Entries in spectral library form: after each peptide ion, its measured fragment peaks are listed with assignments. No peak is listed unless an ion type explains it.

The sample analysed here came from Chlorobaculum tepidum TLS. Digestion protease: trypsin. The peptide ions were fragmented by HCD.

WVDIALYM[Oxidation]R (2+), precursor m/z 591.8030
mz:258.16 int:879 [a2]
mz:286.16 int:120 [b2]
mz:300.16 int:67 [int DIA]
mz:322.15 int:27 [y2]
mz:401.18 int:167 [b3]
mz:413.24 int:30 [int DIAL]
mz:421.22 int:64 [y3-CH4SO]
mz:468.19 int:36 [y3-NH3]
mz:485.22 int:70 [y3]
mz:534.30 int:126 [y4-CH4SO]
mz:598.30 int:103 [y4]
mz:605.34 int:404 [y5-CH4SO]
mz:669.34 int:207 [y5]
mz:718.42 int:246 [y6-CH4SO]
mz:782.42 int:128 [y6]
mz:833.45 int:999 [y7-CH4SO]
mz:897.45 int:510 [y7]
mz:932.52 int:198 [y8-CH4SO]
mz:996.52 int:129 [y8]
How sure: 99%

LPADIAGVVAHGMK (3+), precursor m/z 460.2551
mz:183.15 int:207 [a2]
mz:185.13 int:105 [int IA]
mz:195.09 int:166 [int HG]
mz:201.12 int:302 [int DI-CO]
mz:209.10 int:100 [int AH]
mz:211.14 int:148 [b2]
mz:228.13 int:117 [int AGV]
mz:229.12 int:136 [int DI]
mz:236.62 int:127 [y4²⁺]
mz:266.12 int:184 [int AHG]
mz:284.12 int:999 [int PAD]
mz:300.16 int:135 [int ADI]
mz:321.67 int:137 [y6²⁺]
mz:326.13 int:91 [int HGM]
mz:335.17 int:437 [y3]
mz:365.19 int:136 [int VAHG]
mz:369.21 int:360 [a4]
mz:397.21 int:387 [b4]
mz:422.56 int:149 [y13³⁺]
mz:435.24 int:138 [y9²⁺]
mz:454.22 int:92 [y4-H2O]
mz:468.24 int:121 [int PADIA]
mz:472.23 int:610 [y4]
mz:525.27 int:226 [int PADIAG]
mz:543.27 int:840 [y5]
mz:624.33 int:237 [y13-H2O²⁺]
mz:638.35 int:98 [b7]
mz:642.34 int:746 [y6]
mz:741.41 int:105 [y7]
mz:798.43 int:615 [y8]
mz:869.47 int:695 [y9]
mz:1097.57 int:100 [y11]
How sure: 99%

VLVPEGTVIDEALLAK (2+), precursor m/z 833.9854
mz:185.16 int:608 [a2]
mz:197.13 int:96 [int VP]
mz:199.11 int:272 [int PE-CO]
mz:201.12 int:56 [y2-NH3]
mz:213.16 int:999 [b2]
mz:218.15 int:119 [y2]
mz:227.10 int:277 [int PE]
mz:258.14 int:68 [int GTV]
mz:284.12 int:221 [int PEG]
mz:331.23 int:162 [y3]
mz:385.17 int:116 [int PEGT]
mz:429.20 int:89 [int IDEA]
mz:444.32 int:68 [y4]
mz:484.24 int:125 [int PEGTV]
mz:597.33 int:103 [int PEGTVI]
mz:644.40 int:125 [y6]
mz:669.37 int:142 [y13-H2O²⁺]
mz:678.37 int:259 [y13²⁺]
mz:759.43 int:202 [y7]
mz:872.51 int:394 [y8]
mz:971.58 int:149 [y9]
mz:1129.64 int:437 [y11]
mz:1258.69 int:242 [y12]
mz:1355.74 int:654 [y13]
How sure: 99%

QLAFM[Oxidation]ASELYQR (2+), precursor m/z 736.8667
mz:185.13 int:221 [int LA]
mz:214.15 int:566 [a2]
mz:224.14 int:191 [b2-H2O]
mz:225.12 int:134 [b2-NH3]
mz:242.15 int:278 [b2]
mz:286.15 int:82 [y2-NH3]
mz:295.18 int:191 [b3-H2O]
mz:296.16 int:216 [b3-NH3]
mz:303.18 int:157 [y2]
mz:313.19 int:344 [b3]
mz:366.15 int:151 [int AFM[Oxidation]]
mz:443.23 int:277 [b4-NH3]
mz:449.21 int:91 [y3-NH3]
mz:466.24 int:253 [y3]
mz:579.33 int:281 [y4]
mz:590.26 int:95 [b5-NH3]
mz:708.37 int:158 [y5]
mz:727.86 int:417 [precursor-H2O²⁺]
mz:795.40 int:654 [y6]
mz:849.42 int:82 [y7-NH3]
mz:866.44 int:999 [y7]
mz:949.47 int:538 [y8-CH4SO]
mz:1013.47 int:360 [y8]
mz:1096.54 int:718 [y9-CH4SO]
mz:1160.54 int:264 [y9]
mz:1167.58 int:851 [y10-CH4SO]
mz:1231.58 int:271 [y10]
How sure: 99%